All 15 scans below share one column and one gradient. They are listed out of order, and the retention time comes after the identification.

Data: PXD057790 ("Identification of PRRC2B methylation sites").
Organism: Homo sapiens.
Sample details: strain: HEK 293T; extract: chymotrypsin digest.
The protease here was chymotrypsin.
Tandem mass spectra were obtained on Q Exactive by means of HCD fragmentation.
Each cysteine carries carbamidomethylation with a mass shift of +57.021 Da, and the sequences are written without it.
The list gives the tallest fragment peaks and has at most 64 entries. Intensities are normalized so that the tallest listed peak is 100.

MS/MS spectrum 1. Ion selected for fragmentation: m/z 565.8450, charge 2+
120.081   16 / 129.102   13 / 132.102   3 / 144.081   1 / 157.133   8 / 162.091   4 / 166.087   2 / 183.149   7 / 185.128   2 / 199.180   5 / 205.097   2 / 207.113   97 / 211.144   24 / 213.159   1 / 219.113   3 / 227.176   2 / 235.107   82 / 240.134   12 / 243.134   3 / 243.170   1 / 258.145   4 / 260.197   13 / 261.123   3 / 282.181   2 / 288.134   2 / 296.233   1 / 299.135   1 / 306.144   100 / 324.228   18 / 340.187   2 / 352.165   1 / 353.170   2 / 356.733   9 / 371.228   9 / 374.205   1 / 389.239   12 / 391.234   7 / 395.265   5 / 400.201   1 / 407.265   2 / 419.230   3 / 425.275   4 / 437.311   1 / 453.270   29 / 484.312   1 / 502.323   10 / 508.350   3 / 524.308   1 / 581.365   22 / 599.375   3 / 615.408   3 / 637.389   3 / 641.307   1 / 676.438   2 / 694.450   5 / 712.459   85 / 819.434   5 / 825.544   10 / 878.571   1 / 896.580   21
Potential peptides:
* SFAIPLIEKL [99%]
Peak labels: 132.102 = y1; 260.197 = y2; 389.239 = y3; 502.323 = y4; 615.408 = y5; 712.459 = y6; 356.733 = y6++; 825.544 = y7; 896.580 = y8; 235.107 = b2; 306.144 = b3; 419.230 = b4; 243.170 = y2-NH3; 371.228 = y3-H2O; 484.312 = y4-H2O; 694.450 = y6-H2O; 878.571 = y8-H2O; 288.134 = b3-H2O; 207.113 = a2; 391.234 = a4; 157.133 = int AI-CO; 183.149 = int IP-CO; 185.128 = int AI; 199.180 = int LI-CO; 211.144 = int IP; 219.113 = int FA; 227.176 = int LI; 240.134 = int EK-H2O; 243.134 = int IE; 258.145 = int EK; 282.181 = int AIP; 324.228 = int IPL; 395.265 = int AIPL; 437.311 = int IPLI; 453.270 = int PLIE; 581.365 = int PLIEK; 120.081 = imm F
tR = 59.1 min

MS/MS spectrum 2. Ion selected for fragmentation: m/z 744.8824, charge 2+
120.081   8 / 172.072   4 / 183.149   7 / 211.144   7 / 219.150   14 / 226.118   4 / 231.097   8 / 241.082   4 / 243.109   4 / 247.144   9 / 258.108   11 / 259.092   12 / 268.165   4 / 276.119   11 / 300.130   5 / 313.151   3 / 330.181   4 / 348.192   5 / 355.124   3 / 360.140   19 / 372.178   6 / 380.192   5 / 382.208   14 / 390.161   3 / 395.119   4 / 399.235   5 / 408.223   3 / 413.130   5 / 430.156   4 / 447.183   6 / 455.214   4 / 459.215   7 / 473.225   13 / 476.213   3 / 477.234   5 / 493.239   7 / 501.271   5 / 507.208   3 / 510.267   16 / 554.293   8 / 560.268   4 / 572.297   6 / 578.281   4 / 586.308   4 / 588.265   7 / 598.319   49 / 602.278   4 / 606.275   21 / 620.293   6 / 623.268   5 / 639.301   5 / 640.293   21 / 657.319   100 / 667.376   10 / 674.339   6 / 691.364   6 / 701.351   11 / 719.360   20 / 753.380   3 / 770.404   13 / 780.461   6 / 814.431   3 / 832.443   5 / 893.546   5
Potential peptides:
* FVTEEIIPLGNQE [99%]
Peak labels: 276.119 = y2; 390.161 = y3; 447.183 = y4; 560.268 = y5; 657.319 = y6; 770.404 = y7; 247.144 = b2; 348.192 = b3; 477.234 = b4; 606.275 = b5; 719.360 = b6; 832.443 = b7; 258.108 = y2-H2O; 259.092 = y2-NH3; 430.156 = y4-NH3; 640.293 = y6-NH3; 753.380 = y7-NH3; 330.181 = b3-H2O; 588.265 = b5-H2O; 701.351 = b6-H2O; 814.431 = b7-H2O; 219.150 = a2; 578.281 = a5; 691.364 = a6; 172.072 = int GN; 183.149 = int IP-CO; 211.144 = int IP; 231.097 = int TE; 243.109 = int NQ; 268.165 = int PLG; 300.130 = int GNQ; 360.140 = int TEE; 372.178 = int EEI; 382.208 = int PLGN; 473.225 = int TEEI; 510.267 = int PLGNQ; 120.081 = imm F
tR = 53.0 min

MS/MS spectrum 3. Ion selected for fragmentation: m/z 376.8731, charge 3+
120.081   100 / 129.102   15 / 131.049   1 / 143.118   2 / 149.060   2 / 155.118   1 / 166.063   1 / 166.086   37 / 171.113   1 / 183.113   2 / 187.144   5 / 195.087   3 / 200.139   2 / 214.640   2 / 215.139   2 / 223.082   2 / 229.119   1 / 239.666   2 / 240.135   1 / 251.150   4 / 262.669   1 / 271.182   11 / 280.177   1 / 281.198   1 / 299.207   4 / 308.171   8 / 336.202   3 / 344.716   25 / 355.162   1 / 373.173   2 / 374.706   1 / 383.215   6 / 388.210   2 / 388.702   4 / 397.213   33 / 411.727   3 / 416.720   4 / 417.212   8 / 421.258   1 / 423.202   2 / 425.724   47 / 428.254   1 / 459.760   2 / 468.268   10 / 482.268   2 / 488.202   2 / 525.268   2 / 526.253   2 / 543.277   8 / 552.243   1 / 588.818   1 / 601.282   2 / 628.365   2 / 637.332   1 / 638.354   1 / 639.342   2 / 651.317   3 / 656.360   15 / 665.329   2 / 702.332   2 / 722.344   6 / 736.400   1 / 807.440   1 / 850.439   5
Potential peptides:
* KAVEDIHGLF [99%]
Peak labels: 166.086 = y1; 200.139 = b2; 299.207 = b3; 428.254 = b4; 543.277 = b5; 656.360 = b6; 397.213 = b7++; 850.439 = b8; 425.724 = b8++; 482.268 = b9++; 183.113 = b2-NH3; 281.198 = b3-H2O; 525.268 = b5-H2O; 526.253 = b5-NH3; 638.354 = b6-H2O; 388.210 = b7-H2O++; 388.702 = b7-NH3++; 416.720 = b8-H2O++; 417.212 = b8-NH3++; 628.365 = a6; 143.118 = int AV-CO; 171.113 = int AV; 195.087 = int HG; 229.119 = int VE; 251.150 = int IH; 308.171 = int IHG; 421.258 = int IHGL; 120.081 = imm F
tR = 40.4 min

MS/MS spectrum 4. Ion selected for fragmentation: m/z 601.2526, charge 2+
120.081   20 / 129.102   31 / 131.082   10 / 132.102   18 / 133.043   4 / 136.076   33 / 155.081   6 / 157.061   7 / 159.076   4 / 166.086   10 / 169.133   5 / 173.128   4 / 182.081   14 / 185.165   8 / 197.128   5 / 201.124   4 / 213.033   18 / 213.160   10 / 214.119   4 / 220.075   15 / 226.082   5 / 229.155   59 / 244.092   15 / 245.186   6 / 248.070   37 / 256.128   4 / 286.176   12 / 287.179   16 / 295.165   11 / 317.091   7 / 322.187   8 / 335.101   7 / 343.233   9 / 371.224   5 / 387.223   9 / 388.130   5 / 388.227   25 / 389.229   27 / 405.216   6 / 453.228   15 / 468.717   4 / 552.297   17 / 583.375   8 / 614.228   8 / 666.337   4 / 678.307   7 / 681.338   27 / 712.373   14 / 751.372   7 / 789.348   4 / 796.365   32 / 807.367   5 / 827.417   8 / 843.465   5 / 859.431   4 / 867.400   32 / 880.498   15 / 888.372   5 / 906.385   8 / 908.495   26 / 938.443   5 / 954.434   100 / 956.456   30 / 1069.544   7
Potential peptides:
* SCSADEVMRF [99%]
Peak labels: 166.086 = y1; 322.187 = y2; 453.228 = y3; 552.297 = y4; 681.338 = y5; 796.365 = y6; 867.400 = y7; 954.434 = y8; 248.070 = b2; 335.101 = b3; 468.717 = y8-H2O++; 317.091 = b3-H2O; 388.130 = b4-H2O; 220.075 = a2; 120.081 = imm F; 133.043 = imm C(cam)
tR = 39.7 min

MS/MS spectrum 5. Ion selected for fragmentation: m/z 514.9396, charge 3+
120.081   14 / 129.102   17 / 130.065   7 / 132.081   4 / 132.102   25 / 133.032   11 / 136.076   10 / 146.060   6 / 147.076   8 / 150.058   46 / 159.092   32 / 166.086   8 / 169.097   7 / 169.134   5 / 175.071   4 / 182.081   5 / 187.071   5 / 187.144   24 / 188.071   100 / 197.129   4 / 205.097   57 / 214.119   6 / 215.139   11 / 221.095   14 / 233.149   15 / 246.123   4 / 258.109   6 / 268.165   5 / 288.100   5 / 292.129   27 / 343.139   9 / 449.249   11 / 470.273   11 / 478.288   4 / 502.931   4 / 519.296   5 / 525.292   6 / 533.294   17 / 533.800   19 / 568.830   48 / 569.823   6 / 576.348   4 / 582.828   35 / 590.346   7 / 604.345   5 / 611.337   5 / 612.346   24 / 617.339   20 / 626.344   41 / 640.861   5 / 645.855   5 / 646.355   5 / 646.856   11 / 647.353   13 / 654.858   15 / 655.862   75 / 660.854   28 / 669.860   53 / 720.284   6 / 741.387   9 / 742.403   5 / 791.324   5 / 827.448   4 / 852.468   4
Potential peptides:
* REALVGDRPAVSSW [99%]
Peak labels: 205.097 = y1; 292.129 = y2; 470.273 = b4; 741.387 = b7; 449.249 = b8++; 533.294 = b10++; 582.828 = b11++; 626.344 = b12++; 669.860 = b13++; 617.339 = b12-H2O++; 660.854 = b13-H2O++; 268.165 = int PAV; 159.092 = imm W; 533.800 = b10++ isotope
tR = 37.2 min

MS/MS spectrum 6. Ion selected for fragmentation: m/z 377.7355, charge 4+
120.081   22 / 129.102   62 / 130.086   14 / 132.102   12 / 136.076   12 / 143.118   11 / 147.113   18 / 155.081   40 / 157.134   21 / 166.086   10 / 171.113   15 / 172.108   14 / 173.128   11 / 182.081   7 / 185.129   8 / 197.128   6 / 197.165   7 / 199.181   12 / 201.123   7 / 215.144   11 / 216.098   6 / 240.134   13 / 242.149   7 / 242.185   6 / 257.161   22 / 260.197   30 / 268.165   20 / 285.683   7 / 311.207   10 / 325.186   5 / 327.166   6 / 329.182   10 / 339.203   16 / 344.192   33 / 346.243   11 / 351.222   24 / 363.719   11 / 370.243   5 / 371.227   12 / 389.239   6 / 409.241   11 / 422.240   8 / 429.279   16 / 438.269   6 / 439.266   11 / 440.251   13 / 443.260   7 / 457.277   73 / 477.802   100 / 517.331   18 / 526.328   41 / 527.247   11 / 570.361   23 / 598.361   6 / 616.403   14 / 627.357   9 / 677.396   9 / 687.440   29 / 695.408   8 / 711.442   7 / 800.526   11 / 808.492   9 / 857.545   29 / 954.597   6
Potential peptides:
* KQSLPPGLAVKELK [99%]
Peak labels: 147.113 = y1; 260.197 = y2; 389.239 = y3; 517.331 = y4; 616.403 = y5; 687.440 = y6; 800.526 = y7; 857.545 = y8; 429.279 = y8++; 954.597 = y9; 477.802 = y9++; 526.328 = y10++; 351.222 = y10+++; 257.161 = b2; 344.192 = b3; 457.277 = b4; 129.102 = y1-H2O; 130.086 = y1-NH3; 242.185 = y2-H2O; 371.227 = y3-H2O; 240.134 = b2-NH3; 120.081 = b2-H2O++; 327.166 = b3-NH3; 439.266 = b4-H2O; 440.251 = b4-NH3; 143.118 = int GL-CO; 155.081 = int PG; 157.134 = int LA-CO; 171.113 = int GL; 173.128 = int SL-CO; 185.129 = int LA; 201.123 = int SL; 216.098 = int QS; 242.149 = int GLA; 268.165 = int PGL; 329.182 = int QSL; 339.203 = int PGLA; 438.269 = int PGLAV
tR = 33.8 min

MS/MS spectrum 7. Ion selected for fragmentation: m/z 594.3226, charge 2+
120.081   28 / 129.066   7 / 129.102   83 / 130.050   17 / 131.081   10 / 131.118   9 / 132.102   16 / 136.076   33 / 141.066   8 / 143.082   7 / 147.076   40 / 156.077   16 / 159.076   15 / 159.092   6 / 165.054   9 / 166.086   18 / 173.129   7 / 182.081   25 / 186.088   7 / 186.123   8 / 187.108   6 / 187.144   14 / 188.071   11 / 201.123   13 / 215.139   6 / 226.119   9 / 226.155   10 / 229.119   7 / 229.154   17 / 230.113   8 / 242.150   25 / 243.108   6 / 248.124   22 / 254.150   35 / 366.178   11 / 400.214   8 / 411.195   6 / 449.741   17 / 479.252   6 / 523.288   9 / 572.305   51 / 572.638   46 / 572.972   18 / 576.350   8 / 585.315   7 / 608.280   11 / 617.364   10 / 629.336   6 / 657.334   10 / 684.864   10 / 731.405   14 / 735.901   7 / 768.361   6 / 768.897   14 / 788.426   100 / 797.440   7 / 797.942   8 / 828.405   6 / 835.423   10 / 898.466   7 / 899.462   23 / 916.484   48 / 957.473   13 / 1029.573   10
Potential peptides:
* GTLQGNTREVL [99%]
Peak labels: 132.102 = y1; 617.364 = y5; 731.405 = y6; 788.426 = y7; 916.484 = y8; 1029.573 = y9; 159.076 = b2; 957.473 = b9; 898.466 = y8-H2O; 899.462 = y8-NH3; 449.741 = y8-H2O++; 141.066 = b2-H2O; 254.150 = b3-H2O; 131.081 = a2; 585.315 = p-H2O++
tR = 32.3 min

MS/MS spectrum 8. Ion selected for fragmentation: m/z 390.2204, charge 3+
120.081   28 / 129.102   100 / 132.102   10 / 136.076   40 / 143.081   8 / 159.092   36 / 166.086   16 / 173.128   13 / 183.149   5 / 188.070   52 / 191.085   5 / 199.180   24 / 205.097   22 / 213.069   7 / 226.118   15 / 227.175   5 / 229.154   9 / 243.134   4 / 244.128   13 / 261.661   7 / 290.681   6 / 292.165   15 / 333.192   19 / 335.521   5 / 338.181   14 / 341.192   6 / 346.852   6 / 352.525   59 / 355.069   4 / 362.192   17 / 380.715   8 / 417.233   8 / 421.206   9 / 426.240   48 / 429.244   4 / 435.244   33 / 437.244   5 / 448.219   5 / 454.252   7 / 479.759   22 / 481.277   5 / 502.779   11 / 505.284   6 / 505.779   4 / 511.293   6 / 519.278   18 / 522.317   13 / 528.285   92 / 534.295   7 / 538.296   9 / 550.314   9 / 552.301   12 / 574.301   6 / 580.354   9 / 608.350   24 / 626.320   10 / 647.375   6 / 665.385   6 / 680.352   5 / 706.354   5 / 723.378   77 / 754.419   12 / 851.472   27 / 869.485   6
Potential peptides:
* IPSRGPLDKW [99%]
Peak labels: 205.097 = y1; 333.192 = y2; 448.219 = y3; 479.759 = y8++; 528.285 = y9++; 352.525 = y9+++; 511.293 = b5; 608.350 = b6; 519.278 = y9-H2O++; 183.149 = a2; 580.354 = a6; 341.192 = int PSR; 159.092 = imm W
tR = 35.7 min

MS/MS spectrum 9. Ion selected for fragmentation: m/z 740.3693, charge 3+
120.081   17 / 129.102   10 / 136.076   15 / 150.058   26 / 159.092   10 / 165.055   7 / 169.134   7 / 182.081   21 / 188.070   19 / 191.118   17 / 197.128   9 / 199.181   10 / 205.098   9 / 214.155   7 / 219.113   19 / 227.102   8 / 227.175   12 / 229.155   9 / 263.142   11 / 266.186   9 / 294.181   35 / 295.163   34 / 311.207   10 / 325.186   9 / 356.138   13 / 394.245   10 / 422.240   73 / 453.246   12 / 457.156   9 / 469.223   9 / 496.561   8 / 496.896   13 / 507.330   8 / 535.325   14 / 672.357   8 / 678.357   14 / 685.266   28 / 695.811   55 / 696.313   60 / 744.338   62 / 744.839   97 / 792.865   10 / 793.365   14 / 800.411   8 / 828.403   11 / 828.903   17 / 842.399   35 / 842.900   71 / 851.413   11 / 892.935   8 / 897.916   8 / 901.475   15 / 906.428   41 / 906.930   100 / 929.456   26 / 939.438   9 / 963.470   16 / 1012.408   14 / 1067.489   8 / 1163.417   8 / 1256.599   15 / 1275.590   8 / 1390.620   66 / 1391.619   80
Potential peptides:
* MSHLQDNIQHADPPVQILY [99%]
Peak labels: 182.081 = y1; 295.163 = y2; 356.138 = b3; 469.223 = b4; 939.438 = b8; 1067.489 = b9; 1275.590 = b11; 1390.620 = b12; 695.811 = b12++; 744.338 = b13++; 792.865 = b14++; 842.399 = b15++; 906.428 = b16++; 897.916 = b16-NH3++; 294.181 = int PPV; 325.186 = int PVQ; 422.240 = int PPVQ; 535.325 = int PPVQI; 136.076 = imm Y; 696.313 = b12++ isotope; 744.839 = b13++ isotope; 793.365 = b14++ isotope; 1391.619 = b12 isotope
tR = 45.9 min

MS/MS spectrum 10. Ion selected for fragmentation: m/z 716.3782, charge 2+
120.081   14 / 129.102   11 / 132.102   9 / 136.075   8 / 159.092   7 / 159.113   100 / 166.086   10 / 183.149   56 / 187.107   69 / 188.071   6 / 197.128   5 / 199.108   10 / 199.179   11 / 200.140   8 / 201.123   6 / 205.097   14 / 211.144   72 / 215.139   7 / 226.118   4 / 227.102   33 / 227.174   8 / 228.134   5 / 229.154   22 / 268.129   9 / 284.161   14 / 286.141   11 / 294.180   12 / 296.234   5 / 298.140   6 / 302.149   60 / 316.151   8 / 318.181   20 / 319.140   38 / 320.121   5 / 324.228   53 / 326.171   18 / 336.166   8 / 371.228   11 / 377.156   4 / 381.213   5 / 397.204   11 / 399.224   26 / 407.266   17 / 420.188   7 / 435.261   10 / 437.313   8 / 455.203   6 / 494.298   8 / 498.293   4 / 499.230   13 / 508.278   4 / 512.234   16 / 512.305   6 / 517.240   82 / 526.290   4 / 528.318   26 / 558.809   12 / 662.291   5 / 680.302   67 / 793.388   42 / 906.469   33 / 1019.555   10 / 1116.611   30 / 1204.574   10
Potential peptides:
* SVEPLLIYPTHY [99%]
Peak labels: 319.140 = y2; 420.188 = y3; 517.240 = y4; 680.302 = y5; 793.388 = y6; 906.469 = y7; 1019.555 = y8; 1116.611 = y9; 558.809 = y9++; 187.107 = b2; 316.151 = b3; 526.290 = b5; 499.230 = y4-H2O; 662.291 = y5-H2O; 298.140 = b3-H2O; 508.278 = b5-H2O; 159.113 = a2; 498.293 = a5; 183.149 = int PL-CO; 199.108 = int PT; 199.179 = int LL-CO; 211.144 = int PL; 227.102 = int EP; 227.174 = int LL; 324.228 = int PLL; 326.171 = int VEP; 336.166 = int PTH; 437.313 = int PLLI; 136.075 = imm Y
tR = 51.5 min

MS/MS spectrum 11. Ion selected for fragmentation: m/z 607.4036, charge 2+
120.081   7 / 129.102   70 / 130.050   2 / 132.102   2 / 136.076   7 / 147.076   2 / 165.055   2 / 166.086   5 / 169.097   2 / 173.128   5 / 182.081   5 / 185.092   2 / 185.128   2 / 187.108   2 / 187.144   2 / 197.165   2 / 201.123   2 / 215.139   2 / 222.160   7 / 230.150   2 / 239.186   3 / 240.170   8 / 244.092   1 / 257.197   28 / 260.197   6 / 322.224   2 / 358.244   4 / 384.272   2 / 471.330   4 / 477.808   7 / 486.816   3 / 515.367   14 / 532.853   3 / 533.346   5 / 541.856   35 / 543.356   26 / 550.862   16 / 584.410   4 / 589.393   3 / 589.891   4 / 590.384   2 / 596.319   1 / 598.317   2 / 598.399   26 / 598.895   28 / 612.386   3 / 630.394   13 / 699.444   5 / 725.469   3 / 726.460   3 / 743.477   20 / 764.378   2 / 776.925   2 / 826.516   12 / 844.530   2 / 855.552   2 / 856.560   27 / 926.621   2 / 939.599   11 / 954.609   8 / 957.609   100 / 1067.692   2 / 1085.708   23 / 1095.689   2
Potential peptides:
* KKTLLDRVKL [99%]
Peak labels: 132.102 = y1; 260.197 = y2; 515.367 = y4; 630.394 = y5; 743.477 = y6; 856.560 = y7; 957.609 = y8; 1085.708 = y9; 543.356 = y9++; 257.197 = b2; 358.244 = b3; 471.330 = b4; 584.410 = b5; 699.444 = b6; 954.609 = b8; 477.808 = b8++; 541.856 = b9++; 612.386 = y5-H2O; 725.469 = y6-H2O; 939.599 = y8-H2O; 1067.692 = y9-H2O; 239.186 = b2-H2O; 240.170 = b2-NH3; 532.853 = b9-H2O++; 533.346 = b9-NH3++; 598.399 = p-H2O++; 598.895 = p-NH3++; 187.144 = int TL-CO; 215.139 = int TL; 230.150 = int KT; 384.272 = int RVK
tR = 32.7 min

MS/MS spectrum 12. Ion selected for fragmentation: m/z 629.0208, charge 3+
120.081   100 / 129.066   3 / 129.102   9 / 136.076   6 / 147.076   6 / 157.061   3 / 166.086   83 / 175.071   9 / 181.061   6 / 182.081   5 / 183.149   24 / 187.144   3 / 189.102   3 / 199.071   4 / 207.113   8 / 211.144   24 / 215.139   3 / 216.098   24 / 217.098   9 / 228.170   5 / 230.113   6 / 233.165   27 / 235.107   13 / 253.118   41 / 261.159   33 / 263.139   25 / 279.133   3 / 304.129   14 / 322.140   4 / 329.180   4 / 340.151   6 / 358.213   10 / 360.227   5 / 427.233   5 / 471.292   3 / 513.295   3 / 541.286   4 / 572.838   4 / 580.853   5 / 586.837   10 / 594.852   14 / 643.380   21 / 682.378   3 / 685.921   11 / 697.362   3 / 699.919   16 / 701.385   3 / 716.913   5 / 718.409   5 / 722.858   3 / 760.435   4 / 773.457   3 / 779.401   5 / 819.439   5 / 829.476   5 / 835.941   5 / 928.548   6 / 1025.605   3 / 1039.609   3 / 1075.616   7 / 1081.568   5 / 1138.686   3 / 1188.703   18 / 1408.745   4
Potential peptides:
* LFVKTEKSAALPIFSSF [99%]
Peak labels: 166.086 = y1; 253.118 = y2; 340.151 = y3; 697.362 = y6; 261.159 = b2; 360.227 = b3; 718.409 = b6; 1075.616 = b10; 1188.703 = b11; 594.852 = b11++; 643.380 = b12++; 699.919 = b13++; 773.457 = b14++; 235.107 = y2-H2O; 322.140 = y3-H2O; 471.292 = b4-NH3; 701.385 = b6-NH3; 829.476 = b7-NH3; 233.165 = a2; 147.076 = int SS-CO; 157.061 = int SS-H2O; 175.071 = int SS; 183.149 = int LP-CO; 211.144 = int LP; 228.170 = int VK; 230.113 = int SAA; 358.213 = int PIF; 120.081 = imm F
tR = 57.6 min

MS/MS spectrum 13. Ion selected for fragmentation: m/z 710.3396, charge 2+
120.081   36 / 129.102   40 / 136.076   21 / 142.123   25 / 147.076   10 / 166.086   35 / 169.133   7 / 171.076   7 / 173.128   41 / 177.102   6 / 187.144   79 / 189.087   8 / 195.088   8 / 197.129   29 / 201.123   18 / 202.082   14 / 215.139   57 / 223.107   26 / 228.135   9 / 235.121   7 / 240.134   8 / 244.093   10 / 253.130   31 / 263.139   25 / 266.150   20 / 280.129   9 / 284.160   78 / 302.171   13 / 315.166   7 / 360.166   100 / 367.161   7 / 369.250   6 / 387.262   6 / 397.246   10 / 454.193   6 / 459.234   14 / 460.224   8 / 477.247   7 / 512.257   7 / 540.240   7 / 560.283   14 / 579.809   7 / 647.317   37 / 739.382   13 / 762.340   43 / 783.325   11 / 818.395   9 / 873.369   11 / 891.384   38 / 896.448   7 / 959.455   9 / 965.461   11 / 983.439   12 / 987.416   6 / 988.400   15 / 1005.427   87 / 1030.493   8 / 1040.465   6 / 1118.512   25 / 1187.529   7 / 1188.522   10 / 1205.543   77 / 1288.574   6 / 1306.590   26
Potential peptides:
* ITSLNEDSTVHGF [99%]
Peak labels: 166.086 = y1; 223.107 = y2; 360.166 = y3; 459.234 = y4; 560.283 = y5; 647.317 = y6; 762.340 = y7; 891.384 = y8; 1005.427 = y9; 1118.512 = y10; 1205.543 = y11; 1306.590 = y12; 215.139 = b2; 302.171 = b3; 873.369 = y8-H2O; 987.416 = y9-H2O; 988.400 = y9-NH3; 1187.529 = y11-H2O; 1188.522 = y11-NH3; 1288.574 = y12-H2O; 197.129 = b2-H2O; 284.160 = b3-H2O; 397.246 = b4-H2O; 187.144 = a2; 171.076 = int TS-H2O; 173.128 = int SL-CO; 189.087 = int TS; 195.088 = int HG; 201.123 = int SL; 228.135 = int LN; 244.093 = int NE; 315.166 = int SLN; 120.081 = imm F
tR = 38.8 min

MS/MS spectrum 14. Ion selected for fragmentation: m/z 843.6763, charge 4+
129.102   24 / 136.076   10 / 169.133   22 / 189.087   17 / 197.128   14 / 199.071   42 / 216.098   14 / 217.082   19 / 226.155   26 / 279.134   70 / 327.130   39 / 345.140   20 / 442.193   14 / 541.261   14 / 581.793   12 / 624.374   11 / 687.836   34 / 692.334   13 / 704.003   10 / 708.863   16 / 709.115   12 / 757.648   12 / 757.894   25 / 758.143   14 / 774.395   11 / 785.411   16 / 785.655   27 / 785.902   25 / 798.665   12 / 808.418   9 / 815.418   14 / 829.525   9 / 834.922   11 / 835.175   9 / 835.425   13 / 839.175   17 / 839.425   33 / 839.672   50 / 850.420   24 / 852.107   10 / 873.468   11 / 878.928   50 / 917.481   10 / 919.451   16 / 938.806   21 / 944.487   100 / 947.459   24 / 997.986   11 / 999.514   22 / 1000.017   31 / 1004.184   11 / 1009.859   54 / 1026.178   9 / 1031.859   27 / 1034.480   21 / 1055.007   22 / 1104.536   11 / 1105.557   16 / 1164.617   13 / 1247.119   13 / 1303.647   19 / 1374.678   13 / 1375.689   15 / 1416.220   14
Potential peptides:
* DTQPVPKLGEVVNTHGPVEPDKDNIRQEPY [99%]
Peak labels: 279.134 = y2; 692.334 = y5; 919.451 = y7; 1034.480 = y8; 581.793 = y9++; 1374.678 = y11; 687.836 = y11++; 850.420 = y14++; 878.928 = y15++; 947.459 = y16++; 997.986 = y17++; 1055.007 = y18++; 1104.536 = y19++; 1247.119 = y22++; 1303.647 = y23++; 1416.220 = y25++; 944.487 = y25+++; 1009.859 = y27+++; 757.648 = y27++++; 217.082 = b2; 345.140 = b3; 442.193 = b4; 541.261 = b5; 1164.617 = b11; 808.418 = b15++; 999.514 = b19++; 1105.557 = b21++; 1031.859 = b28+++; 199.071 = b2-H2O; 327.130 = b3-H2O; 189.087 = a2; 839.175 = p-H2O++++; 839.425 = p-NH3++++; 169.133 = int PV-CO; 197.128 = int PV; 216.098 = int NT; 226.155 = int PK; 624.374 = int PKLGEV; 136.076 = imm Y; 757.894 = y27++++ isotope; 758.143 = y27++++ 2nd isotope; 839.672 = p-NH3++++ isotope; 1000.017 = b19++ isotope; 1375.689 = y11 isotope
tR = 39.3 min

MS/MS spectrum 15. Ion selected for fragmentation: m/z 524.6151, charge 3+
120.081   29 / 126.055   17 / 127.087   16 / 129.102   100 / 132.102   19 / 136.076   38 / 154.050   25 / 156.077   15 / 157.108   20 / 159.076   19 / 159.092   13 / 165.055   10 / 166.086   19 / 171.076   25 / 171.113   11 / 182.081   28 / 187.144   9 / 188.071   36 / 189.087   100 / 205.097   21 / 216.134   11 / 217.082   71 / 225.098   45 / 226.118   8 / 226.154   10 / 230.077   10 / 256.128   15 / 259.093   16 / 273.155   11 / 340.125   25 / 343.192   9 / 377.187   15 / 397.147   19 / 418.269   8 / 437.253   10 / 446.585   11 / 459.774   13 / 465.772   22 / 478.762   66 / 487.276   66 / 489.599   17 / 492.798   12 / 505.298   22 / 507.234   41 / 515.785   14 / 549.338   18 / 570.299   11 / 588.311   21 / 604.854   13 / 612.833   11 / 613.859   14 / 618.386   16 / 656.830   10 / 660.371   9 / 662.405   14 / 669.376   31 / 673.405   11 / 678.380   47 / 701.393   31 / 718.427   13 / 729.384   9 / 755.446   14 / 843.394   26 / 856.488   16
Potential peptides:
* SEEELKTHISKGTL [99%]
Peak labels: 132.102 = y1; 418.269 = y4; 505.298 = y5; 618.386 = y6; 755.446 = y7; 856.488 = y8; 492.798 = y9++; 549.338 = y10++; 613.859 = y11++; 678.380 = y12++; 217.082 = b2; 604.854 = y11-H2O++; 669.376 = y12-H2O++; 189.087 = a2; 273.155 = int SKG
tR = 29.0 min